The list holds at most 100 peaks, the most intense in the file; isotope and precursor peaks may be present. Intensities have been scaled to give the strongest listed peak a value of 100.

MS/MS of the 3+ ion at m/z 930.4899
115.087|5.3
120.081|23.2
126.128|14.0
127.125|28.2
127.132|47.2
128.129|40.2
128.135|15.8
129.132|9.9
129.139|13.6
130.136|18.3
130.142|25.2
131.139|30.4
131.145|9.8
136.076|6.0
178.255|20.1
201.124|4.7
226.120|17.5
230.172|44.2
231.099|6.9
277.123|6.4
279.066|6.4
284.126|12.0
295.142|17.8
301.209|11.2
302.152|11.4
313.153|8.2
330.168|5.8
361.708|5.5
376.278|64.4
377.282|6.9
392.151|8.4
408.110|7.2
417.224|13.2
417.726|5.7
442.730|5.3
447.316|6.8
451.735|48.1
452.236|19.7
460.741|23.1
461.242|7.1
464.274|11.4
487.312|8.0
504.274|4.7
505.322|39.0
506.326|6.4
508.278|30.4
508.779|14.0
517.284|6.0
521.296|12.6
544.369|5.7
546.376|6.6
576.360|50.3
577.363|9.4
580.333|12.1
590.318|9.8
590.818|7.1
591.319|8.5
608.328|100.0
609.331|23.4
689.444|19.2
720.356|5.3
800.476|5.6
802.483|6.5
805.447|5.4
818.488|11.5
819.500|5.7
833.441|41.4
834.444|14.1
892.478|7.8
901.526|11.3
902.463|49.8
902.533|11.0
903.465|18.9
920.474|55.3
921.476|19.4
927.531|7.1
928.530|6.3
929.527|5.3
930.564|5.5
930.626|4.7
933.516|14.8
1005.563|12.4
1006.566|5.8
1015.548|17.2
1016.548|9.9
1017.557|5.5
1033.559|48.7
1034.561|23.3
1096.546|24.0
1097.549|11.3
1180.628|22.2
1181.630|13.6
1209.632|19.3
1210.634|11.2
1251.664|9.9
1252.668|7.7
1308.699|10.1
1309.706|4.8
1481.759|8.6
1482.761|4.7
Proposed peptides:
1. (tmt)-AYGSPQSLFATEVLM(diox)DELAEK(tmt) [strong]
Modifications: a TMT 6/10/11-plex tag on the N-terminus, dioxidation on M15 and a TMT 6/10/11-plex tag on K21 | Molecular formula: C118[13C]8H199N25[15N]2O41S | Error: +8.3 ppm | Protein match: Aldehyde oxidase and xanthine dehydrogenase molybdopterin binding (Dhaf_3146, B8G1B6) | Residues whose order the peaks leave open: P5-Q6, T11-E12
Annotated peaks: 608.328: b4, 376.278: y1, 920.474: b7, 576.360: y3, 902.463: b7-H2O, 1033.559: b8, 127.132: tag reporter, 230.172: cleaved tag, 833.441: b6, 128.129: tag reporter, 505.322: y2, 131.139: tag reporter, 127.125: tag reporter, 130.142: tag reporter, 1096.546: y7, 609.331: b4 iso1, 1034.561: b8 iso1, 120.081: F immonium, 1180.628: b9, 921.476: b7 iso1, 1209.632: y8, 689.444: y4, 903.465: b7-H2O iso1, 130.136: tag reporter, 295.142: SPQ-H2O internal, 226.120: PQ internal, 1015.548: b8-H2O, 128.135: tag reporter, 933.516: y6, 834.444: b6 iso1, 126.128: tag reporter, 1181.630: b9 iso1, 129.139: tag reporter, 521.296: b3, 1005.563: a8, 580.333: a4, 818.488: y5, 464.274: b2, 1097.549: y7 iso1, 301.209: b1, 1210.634: y8 iso1, 1308.699: y9, 1251.664: b10, 1016.548: b8-H2O iso1, 129.132: tag reporter, 131.145: tag reporter, 590.318: b4-H2O, 577.363: y3 iso1, 1481.759: b12, 392.151: LM(diox)D internal, 313.153: SPQ internal, 487.312: y2-H2O, 892.478: a7, 1252.668: b10 iso1, 408.110: M(diox)DE internal, 231.099: TE internal, 377.282: y1 iso1, 279.066: M(diox)D internal, 277.123: LM(diox) internal, 506.326: y2 iso1, 136.076: Y immonium, 330.168: TEV internal, 1006.566: a8 iso1, 800.476: y5-H2O, 1017.557: b8-H2O iso2, 805.447: a6, 1309.706: y9 iso1, 201.124: SL internal, 1482.761: b12 iso1

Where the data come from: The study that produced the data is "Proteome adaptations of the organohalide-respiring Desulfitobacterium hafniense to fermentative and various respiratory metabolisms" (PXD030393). Sample: Desulfitobacterium hafniense DCB-2. Sample details: strain: DCB-2; material: cells; extract: OFF-Gel peptide fraction; fraction: 01. The sample was digested using trypsin. Mass spectrometer: Orbitrap Fusion Lumos. Fragmentation method: HCD.